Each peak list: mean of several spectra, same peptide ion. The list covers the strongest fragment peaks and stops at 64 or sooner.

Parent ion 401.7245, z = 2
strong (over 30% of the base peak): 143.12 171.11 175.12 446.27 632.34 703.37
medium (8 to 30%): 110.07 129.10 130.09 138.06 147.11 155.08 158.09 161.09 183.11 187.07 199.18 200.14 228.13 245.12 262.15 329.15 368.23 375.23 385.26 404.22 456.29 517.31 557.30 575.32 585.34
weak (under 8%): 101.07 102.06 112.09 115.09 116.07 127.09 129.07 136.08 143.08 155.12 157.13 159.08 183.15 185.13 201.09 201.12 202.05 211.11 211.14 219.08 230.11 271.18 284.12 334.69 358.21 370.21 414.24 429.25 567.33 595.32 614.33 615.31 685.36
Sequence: VAGEALSR [0.99]
PTMs: none | Formula: C33H59N11O12 | Monoisotopic mass: 801.4345 Da | Matched intensity: 67% | Cleavages seen: 7 of 7
Peak identities:
mz,ion
101.07,internal AG-CO
102.06,immonium E
112.09,immonium R-NH3
129.07,internal AG
143.12,a2
157.13,internal AL-CO
158.09,y1-NH3
159.08,internal GE-CO
171.11,b2
175.12,y1
183.11,internal LS-H2O
185.13,internal AL
187.07,internal GE
200.14,a3
201.09,internal EA
201.12,internal LS
228.13,b3
245.12,y2-NH3
262.15,y2
329.15,internal AGEA
358.21,y3-NH3
375.23,y3
429.25,y4-NH3
446.27,y4
557.30,y5-H2O
575.32,y5
614.33,y6-H2O
615.31,y6-NH3
632.34,y6
685.36,y7-H2O
703.37,y7

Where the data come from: Taxonomy: Escherichia coli. Tandem mass spectra were obtained by HCD.